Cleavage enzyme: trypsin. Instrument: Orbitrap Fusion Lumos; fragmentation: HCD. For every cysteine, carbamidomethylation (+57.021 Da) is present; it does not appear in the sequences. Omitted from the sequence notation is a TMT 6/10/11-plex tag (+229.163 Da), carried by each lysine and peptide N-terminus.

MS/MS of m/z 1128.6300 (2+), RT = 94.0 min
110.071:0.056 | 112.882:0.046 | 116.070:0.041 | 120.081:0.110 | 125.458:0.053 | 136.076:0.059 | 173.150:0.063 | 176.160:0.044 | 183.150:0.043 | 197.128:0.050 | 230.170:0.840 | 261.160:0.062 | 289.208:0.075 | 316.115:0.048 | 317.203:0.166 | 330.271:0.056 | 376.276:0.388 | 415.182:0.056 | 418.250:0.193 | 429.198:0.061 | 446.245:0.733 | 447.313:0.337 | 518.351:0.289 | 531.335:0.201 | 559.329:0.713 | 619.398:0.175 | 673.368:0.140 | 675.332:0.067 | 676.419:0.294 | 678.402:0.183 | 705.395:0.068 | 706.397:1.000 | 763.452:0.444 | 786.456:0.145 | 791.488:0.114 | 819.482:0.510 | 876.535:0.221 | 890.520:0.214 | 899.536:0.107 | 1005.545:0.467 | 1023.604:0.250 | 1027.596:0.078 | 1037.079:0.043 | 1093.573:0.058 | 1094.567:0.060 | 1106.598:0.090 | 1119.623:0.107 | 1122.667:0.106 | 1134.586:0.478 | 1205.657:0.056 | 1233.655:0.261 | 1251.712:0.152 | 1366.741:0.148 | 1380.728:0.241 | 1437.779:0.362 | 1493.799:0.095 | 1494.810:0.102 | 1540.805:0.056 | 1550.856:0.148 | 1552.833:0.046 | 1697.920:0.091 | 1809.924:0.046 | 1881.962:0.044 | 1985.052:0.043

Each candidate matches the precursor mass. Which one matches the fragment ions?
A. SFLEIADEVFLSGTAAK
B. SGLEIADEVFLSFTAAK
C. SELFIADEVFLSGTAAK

C, SELFIADEVFLSGTAAK. Matched fragment ions of the b and y series: 23 for A, 6 for B and 25 for C.

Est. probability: 0.99
Interpreted peaks: 120.081 is imm(F) | 230.170 is cleaved tag | 261.160 is int LF | 289.208 is a1 | 316.115 is int ADE | 317.203 is b1 | 376.276 is y1 | 415.182 is int ADEV | 418.250 is a2 | 429.198 is int IADE | 446.245 is b2 | 447.313 is y2 | 518.351 is y3 | 531.335 is a3 | 559.329 is b3 | 619.398 is y4 | 676.419 is y5 | 678.402 is a4 | 706.397 is b4 | 763.452 is y6 | 791.488 is a5 | 819.482 is b5 | 876.535 is y7 | 890.520 is b6 | 1005.545 is b7 | 1023.604 is y8 | 1106.598 is a8 | 1119.623 is parent-H2O^2 | 1122.667 is y9 | 1134.586 is b8 | 1205.657 is a9 | 1233.655 is b9 | 1251.712 is y10 | 1366.741 is y11 | 1380.728 is b10 | 1437.779 is y12 | 1493.799 is b11 | 1494.810 is b11 iso1 | 1550.856 is y13 | 1697.920 is y14